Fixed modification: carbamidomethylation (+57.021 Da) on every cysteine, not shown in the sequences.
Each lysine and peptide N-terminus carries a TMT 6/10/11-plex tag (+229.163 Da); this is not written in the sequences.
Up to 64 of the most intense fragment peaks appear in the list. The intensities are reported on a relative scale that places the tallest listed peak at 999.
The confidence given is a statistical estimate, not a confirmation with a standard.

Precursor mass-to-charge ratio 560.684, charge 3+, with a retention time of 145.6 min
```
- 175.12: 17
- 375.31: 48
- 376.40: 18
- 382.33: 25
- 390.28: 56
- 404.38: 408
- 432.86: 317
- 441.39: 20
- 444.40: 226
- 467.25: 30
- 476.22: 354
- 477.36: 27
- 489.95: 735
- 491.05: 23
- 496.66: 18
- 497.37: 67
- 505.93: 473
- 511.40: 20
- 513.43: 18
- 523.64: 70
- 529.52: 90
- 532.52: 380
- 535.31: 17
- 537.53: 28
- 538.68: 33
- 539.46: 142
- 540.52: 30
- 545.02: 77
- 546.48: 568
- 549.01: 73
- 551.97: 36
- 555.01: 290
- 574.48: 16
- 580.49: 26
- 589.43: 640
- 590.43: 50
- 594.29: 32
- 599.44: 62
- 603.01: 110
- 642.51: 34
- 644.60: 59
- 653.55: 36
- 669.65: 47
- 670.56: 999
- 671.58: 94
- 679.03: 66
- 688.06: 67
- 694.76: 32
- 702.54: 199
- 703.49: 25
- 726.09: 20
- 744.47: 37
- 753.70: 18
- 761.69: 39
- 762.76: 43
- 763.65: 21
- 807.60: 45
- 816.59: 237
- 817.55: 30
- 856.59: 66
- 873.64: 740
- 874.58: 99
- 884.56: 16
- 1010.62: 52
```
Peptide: TLLLHGNIITSLR
Confidence: 99%
Monoisotopic mass: 1679.0297 Da | Share of listed intensity explained: 81% | Backbone bonds with an ion: 8 of 12 | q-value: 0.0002 | Source protein: Centrosomal protein of 97 kDa (CEP97, Q8IW35) | Measured neutral mass: 1679.030 Da | Residues the ladder does not order: T1-L2, S11-R13
Ion assignments:
```
- 175.12: 17 [?]
- 375.31: 48 [y3]
- 376.40: 18 [?]
- 382.33: 25 [?]
- 390.28: 56 [?]
- 404.38: 408 [b5++]
- 432.86: 317 [b6++]
- 441.39: 20 [?]
- 444.40: 226 [b2]
- 467.25: 30 [?]
- 476.22: 354 [y4]
- 477.36: 27 [y4 M+1]
- 489.95: 735 [b7++]
- 491.05: 23 [?]
- 496.66: 18 [?]
- 497.37: 67 [?]
- 505.93: 473 [y9++]
- 511.40: 20 [?]
- 513.43: 18 [?]
- 523.64: 70 [?]
- 529.52: 90 [a3]
- 532.52: 380 [?]
- 535.31: 17 [?]
- 537.53: 28 [?]
- 538.68: 33 [?]
- 539.46: 142 [b3-H2O]
- 540.52: 30 [b3-H2O M+1]
- 545.02: 77 [?]
- 546.48: 568 [b8++]
- 549.01: 73 [?]
- 551.97: 36 [?]
- 555.01: 290 [parent-H2O+++]
- 574.48: 16 [?]
- 580.49: 26 [?]
- 589.43: 640 [y5]
- 590.43: 50 [y5 M+1]
- 594.29: 32 [?]
- 599.44: 62 [?]
- 603.01: 110 [b9++]
- 642.51: 34 [a4]
- 644.60: 59 [?]
- 653.55: 36 [?]
- 669.65: 47 [?]
- 670.56: 999 [b4]
- 671.58: 94 [b4 M+1]
- 679.03: 66 [?]
- 688.06: 67 [?]
- 694.76: 32 [?]
- 702.54: 199 [y6]
- 703.49: 25 [y6 M+1]
- 726.09: 20 [?]
- 744.47: 37 [?]
- 753.70: 18 [?]
- 761.69: 39 [?]
- 762.76: 43 [?]
- 763.65: 21 [?]
- 807.60: 45 [b5]
- 816.59: 237 [y7]
- 817.55: 30 [y7 M+1]
- 856.59: 66 [y8-NH3]
- 873.64: 740 [y8]
- 874.58: 99 [y8 M+1]
- 884.56: 16 [?]
- 1010.62: 52 [y9]
```

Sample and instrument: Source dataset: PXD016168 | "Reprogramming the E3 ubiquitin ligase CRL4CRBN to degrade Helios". organism=Homo sapiens. Experimental condition: run type: fraction series; strain: Jurkat; material: cells; health: T-cell acute lymphoblastic leukemia cell line; time: 4 hours; tmt channels: vehicle (DMSO) x3, ALV1 1 µM, ALV2 1 µM; fraction: 20. Proteolysis: trypsin. MS2 spectra: CID, acquired on Orbitrap Fusion Lumos. MS2 resolution: low (0.5 m/z tolerance).